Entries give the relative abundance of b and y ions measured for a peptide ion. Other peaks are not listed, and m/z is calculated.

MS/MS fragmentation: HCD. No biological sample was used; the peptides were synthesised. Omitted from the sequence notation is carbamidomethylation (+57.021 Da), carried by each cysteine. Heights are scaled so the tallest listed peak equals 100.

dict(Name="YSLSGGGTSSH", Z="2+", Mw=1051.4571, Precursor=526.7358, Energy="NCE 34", ions={156.077: (35.1, "y1"), 243.109: (22.4, "y2"), 251.103: (39.0, "b2"), 273.119: (1.3, "y6^2"), 330.141: (17.6, "y3"), 345.146: (1.6, "y8^2"), 364.187: (1.5, "b3"), 401.688: (2.1, "y9^2"), 431.188: (6.0, "y4"), 445.204: (0.9, "y10^2"), 451.219: (2.4, "b4"), 488.210: (9.9, "y5"), 545.231: (18.2, "y6"), 602.253: (63.8, "y7"), 689.285: (100.0, "y8"), 802.369: (36.8, "y9"), 889.401: (27.7, "y10")})

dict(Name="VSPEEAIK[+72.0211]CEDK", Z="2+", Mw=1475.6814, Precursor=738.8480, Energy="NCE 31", ions={147.113: (100.0, "y1"), 187.108: (70.4, "b2"), 262.140: (51.6, "y2"), 284.160: (6.2, "b3"), 391.182: (29.9, "y3"), 532.750: (1.3, "y8^2"), 542.246: (7.7, "b5"), 613.283: (1.4, "b6"), 665.795: (26.2, "b11^2"), 926.483: (1.3, "b8"), 1064.493: (4.2, "y8")})

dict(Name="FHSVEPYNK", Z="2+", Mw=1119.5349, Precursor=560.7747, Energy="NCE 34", ions={147.113: (11.2, "y1"), 261.140: (0.3, "y4^2"), 261.156: (28.6, "y2"), 285.135: (100.0, "b2"), 300.642: (0.6, "b5^2"), 349.169: (2.1, "b6^2"), 372.167: (15.4, "b3"), 424.219: (4.9, "y3"), 471.235: (3.1, "b4"), 487.241: (25.0, "y8^2"), 521.272: (63.9, "y4"), 600.278: (19.9, "b5"), 650.314: (7.0, "y5"), 697.330: (2.7, "b6"), 749.383: (9.3, "y6"), 836.415: (52.7, "y7"), 860.394: (3.4, "b7"), 973.474: (1.7, "y8"), 974.437: (1.5, "b8")})

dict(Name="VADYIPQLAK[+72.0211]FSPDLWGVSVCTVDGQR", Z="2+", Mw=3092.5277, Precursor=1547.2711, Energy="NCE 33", ions={171.113: (5.9, "b2"), 175.119: (24.6, "y1"), 286.140: (63.2, "b3"), 360.199: (100.0, "y3"), 449.203: (32.9, "b4"), 475.226: (13.7, "y4"), 562.287: (12.7, "b5"), 574.294: (9.0, "y5"), 675.342: (8.3, "y6"), 787.398: (6.7, "b7"), 1462.218: (6.9, "y25^2")})

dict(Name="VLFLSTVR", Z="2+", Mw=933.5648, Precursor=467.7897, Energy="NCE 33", ions={175.119: (29.2, "y1"), 213.160: (25.0, "b2"), 274.187: (4.6, "y2"), 462.267: (30.8, "y4"), 575.351: (39.8, "y5"), 722.420: (100.0, "y6"), 835.504: (11.6, "y7")})

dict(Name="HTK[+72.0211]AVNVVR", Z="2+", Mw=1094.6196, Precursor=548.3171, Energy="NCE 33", ions={175.119: (38.6, "y1"), 239.114: (37.0, "b2"), 274.187: (3.8, "y2"), 362.193: (1.6, "b6^2"), 373.256: (2.6, "y3"), 439.230: (3.5, "b3"), 479.788: (4.6, "y8^2"), 487.299: (8.4, "y4"), 510.267: (4.9, "b4"), 586.367: (10.8, "y5"), 609.336: (3.1, "b5"), 657.404: (36.9, "y6"), 723.378: (5.8, "b6"), 822.447: (8.2, "b7"), 857.520: (72.9, "y7"), 921.515: (2.4, "b8"), 958.568: (100.0, "y8")})

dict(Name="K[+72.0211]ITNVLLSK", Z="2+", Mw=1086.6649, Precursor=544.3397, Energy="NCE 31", ions={147.113: (78.5, "y1"), 234.145: (28.1, "y2"), 314.207: (40.0, "b2"), 314.687: (0.5, "b5^2"), 347.229: (27.8, "y3"), 387.740: (0.4, "y7^2"), 444.282: (1.9, "y8^2"), 460.313: (9.5, "y4"), 529.298: (0.6, "b4"), 628.366: (17.0, "b5"), 673.424: (1.1, "y6"), 741.451: (17.1, "b6"), 774.472: (100.0, "y7"), 887.556: (19.9, "y8"), 941.567: (3.1, "b8")})

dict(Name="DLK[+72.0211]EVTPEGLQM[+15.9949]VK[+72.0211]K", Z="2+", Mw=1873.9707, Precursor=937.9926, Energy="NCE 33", ions={147.113: (7.9, "y1"), 229.118: (13.5, "b2"), 347.229: (12.7, "y2"), 429.234: (100.0, "b3"), 446.297: (5.7, "y3"), 558.277: (38.4, "b4"), 593.333: (11.7, "y4"), 657.345: (7.7, "b5"), 721.391: (5.6, "y5"), 758.393: (5.6, "b6"), 834.475: (2.9, "y6"), 891.497: (13.8, "y7"), 1020.539: (4.1, "y8"), 1117.592: (83.9, "y9"), 1218.640: (39.3, "y10"), 1317.708: (14.6, "y11"), 1446.751: (12.7, "y12")})

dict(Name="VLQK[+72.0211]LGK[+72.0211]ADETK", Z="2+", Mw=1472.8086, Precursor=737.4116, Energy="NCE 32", ions={147.113: (11.8, "y1"), 213.160: (31.7, "b2"), 248.160: (19.9, "y2"), 341.218: (22.8, "b3"), 377.203: (6.9, "y3"), 382.195: (2.8, "y6^2"), 467.248: (3.5, "y8^2"), 492.230: (13.2, "y4"), 541.334: (23.0, "b4"), 563.267: (29.5, "y5"), 567.306: (5.8, "y9^2"), 613.835: (0.7, "b10^2"), 631.335: (14.9, "y10^2"), 654.419: (5.7, "b5"), 664.359: (0.7, "b11^2"), 687.877: (4.1, "y11^2"), 711.440: (1.5, "b6"), 763.383: (14.6, "y6"), 820.405: (100.0, "y7"), 911.556: (0.6, "b7"), 933.489: (73.4, "y8"), 982.593: (0.6, "b8"), 1133.605: (47.4, "y9"), 1261.663: (11.8, "y10"), 1374.747: (1.2, "y11")})

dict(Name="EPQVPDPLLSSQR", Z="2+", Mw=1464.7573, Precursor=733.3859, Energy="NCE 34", ions={175.119: (5.6, "y1"), 227.103: (1.6, "b2"), 303.178: (0.9, "y2"), 355.161: (9.5, "b3"), 390.210: (2.3, "y3"), 400.735: (5.9, "y7^2"), 454.230: (3.5, "b4"), 477.242: (7.9, "y4"), 506.775: (3.0, "y9^2"), 556.309: (1.0, "y10^2"), 590.326: (5.9, "y5"), 703.410: (3.3, "y6"), 800.462: (92.0, "y7"), 915.489: (4.6, "y8"), 1012.542: (100.0, "y9"), 1111.611: (7.4, "y10"), 1239.669: (2.5, "y11")})